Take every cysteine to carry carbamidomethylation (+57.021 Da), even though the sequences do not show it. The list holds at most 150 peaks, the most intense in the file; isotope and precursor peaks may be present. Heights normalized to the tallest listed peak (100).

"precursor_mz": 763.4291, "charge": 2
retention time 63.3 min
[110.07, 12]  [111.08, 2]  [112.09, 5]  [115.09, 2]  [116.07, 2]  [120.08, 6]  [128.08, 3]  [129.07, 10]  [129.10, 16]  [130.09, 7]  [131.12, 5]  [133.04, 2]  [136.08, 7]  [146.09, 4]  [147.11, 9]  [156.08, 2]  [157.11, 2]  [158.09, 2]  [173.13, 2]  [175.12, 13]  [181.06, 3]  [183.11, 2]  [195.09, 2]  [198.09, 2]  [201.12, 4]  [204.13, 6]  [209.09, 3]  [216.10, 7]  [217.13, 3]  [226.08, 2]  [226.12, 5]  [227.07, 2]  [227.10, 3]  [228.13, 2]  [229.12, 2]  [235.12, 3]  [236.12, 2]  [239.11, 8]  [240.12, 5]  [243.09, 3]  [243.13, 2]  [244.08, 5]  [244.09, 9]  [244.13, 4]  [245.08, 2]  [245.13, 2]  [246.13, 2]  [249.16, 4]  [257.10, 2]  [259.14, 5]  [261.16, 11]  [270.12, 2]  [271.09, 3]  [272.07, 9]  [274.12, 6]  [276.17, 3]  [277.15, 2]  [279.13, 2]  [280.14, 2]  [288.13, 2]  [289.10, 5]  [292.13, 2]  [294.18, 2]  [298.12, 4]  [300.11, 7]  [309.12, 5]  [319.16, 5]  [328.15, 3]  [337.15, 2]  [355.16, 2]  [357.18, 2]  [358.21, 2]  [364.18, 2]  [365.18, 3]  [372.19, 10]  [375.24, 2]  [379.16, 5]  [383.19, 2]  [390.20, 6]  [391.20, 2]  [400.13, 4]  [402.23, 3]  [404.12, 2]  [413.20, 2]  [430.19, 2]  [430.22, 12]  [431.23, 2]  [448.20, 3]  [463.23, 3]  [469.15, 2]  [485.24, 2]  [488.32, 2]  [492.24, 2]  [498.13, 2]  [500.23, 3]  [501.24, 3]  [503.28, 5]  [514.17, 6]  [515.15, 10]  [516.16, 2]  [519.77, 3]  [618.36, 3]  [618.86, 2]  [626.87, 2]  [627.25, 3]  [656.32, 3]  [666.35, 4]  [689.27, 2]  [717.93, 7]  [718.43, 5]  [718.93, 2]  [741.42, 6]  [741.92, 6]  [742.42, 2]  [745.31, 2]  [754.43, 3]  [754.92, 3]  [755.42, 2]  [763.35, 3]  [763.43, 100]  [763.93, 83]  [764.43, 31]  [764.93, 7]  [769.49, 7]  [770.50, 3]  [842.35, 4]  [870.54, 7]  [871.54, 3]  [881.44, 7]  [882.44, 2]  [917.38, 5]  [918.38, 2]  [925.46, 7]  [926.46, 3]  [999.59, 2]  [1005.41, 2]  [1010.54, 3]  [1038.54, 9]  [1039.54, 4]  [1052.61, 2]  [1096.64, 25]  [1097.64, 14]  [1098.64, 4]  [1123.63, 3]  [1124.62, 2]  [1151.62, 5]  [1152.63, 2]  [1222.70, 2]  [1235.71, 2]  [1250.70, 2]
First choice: LCRPETPAIIVTR [99%]
Modified residues: only the fixed ones | Precursor mass error: -0.6 ppm | Intensity explained: 51% | Cleavages seen: 10 of 12 | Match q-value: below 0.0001 | Residues the ladder does not order: L1-C2, P7-A8
Annotated peaks:
y1 175.12
y2 276.17
y3 375.24
y4 488.32
y7 769.49
y8 870.54
y9 999.59
y10 1096.64
y11^2 626.87
b2 274.12
b3 430.22
b5 656.32
b8 925.46
b8^2 463.23
b9 1038.54
b9^2 519.77
b10 1151.62
b11 1250.70
y1-18 157.11
y1-17 158.09
y2-17 259.14
y3-17 358.21
y11-17 1235.71
y11-17^2 618.36
b3-17 413.20
a2 246.13
a3 402.23
a9 1010.54
a10 1123.63
a11 1222.70
p-18^2 754.43
p-17^2 754.92
p^2 763.43
int PET 328.15
imm. R-17 112.09
imm. C(cam) 133.04
b3 isotope 431.23
y11-17^2 isotope 618.86
p-17^2 isotope 755.42
p^2 isotope 763.93
p^2 2nd isotope 764.43
p^2 3rd isotope 764.93
y7 isotope 770.50
y8 isotope 871.54
b8 isotope 926.46
b9 isotope 1039.54
y10 isotope 1097.64
y10 2nd isotope 1098.64
a10 isotope 1124.62
b10 isotope 1152.63

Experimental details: The biological source of the sample is Staphylococcus aureus. Sample conditions: strain: SA191REV (sequence type 239); material: cells; medium: LB. Digestion protease: trypsin. The spectra were recorded on Q Exactive HF.